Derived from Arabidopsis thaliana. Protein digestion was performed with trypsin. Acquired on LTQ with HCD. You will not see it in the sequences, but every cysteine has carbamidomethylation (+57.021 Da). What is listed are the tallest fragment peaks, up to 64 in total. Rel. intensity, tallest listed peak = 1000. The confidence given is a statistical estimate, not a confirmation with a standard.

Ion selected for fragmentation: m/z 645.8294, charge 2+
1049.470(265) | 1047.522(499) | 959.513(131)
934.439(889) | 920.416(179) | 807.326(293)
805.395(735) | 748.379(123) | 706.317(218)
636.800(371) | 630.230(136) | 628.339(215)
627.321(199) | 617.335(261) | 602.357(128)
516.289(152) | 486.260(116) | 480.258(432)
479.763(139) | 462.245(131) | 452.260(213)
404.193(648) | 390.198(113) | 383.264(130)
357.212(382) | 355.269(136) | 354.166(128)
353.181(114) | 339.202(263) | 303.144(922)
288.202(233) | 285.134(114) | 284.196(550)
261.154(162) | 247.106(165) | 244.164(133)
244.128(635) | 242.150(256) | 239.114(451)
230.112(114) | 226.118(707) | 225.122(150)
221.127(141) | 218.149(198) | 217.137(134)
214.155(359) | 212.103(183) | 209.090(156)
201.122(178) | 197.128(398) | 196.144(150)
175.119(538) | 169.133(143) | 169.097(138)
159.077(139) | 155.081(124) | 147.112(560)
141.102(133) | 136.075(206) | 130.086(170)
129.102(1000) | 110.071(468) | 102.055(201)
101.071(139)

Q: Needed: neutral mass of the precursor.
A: M = (m/z − 1.00728) × 2 = 1289.644 Da.

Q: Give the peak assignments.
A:
y1 175.12
y5 516.29
y6 617.34
y7 748.38
y8 805.40
y9 934.44
y10 1047.52
b2 244.13
b3 357.21
b4 486.26
b2-H2O 226.12
b3-H2O 339.20
TGA-H2O internal 212.10
TGA internal 230.11
imm E 102.06

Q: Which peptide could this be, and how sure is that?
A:
- DKIEGMTGANVR [firm, 99%]

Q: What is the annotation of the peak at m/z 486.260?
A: The peak at m/z 486.260 belongs to b4, i.e. the first 4 residues (DKIE), charge 1+.

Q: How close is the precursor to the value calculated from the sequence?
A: Calculation gives m/z 645.8272, hence an error of +3.5 ppm.

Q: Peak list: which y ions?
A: y1, y5, y6, y7, y8, y9 and y10.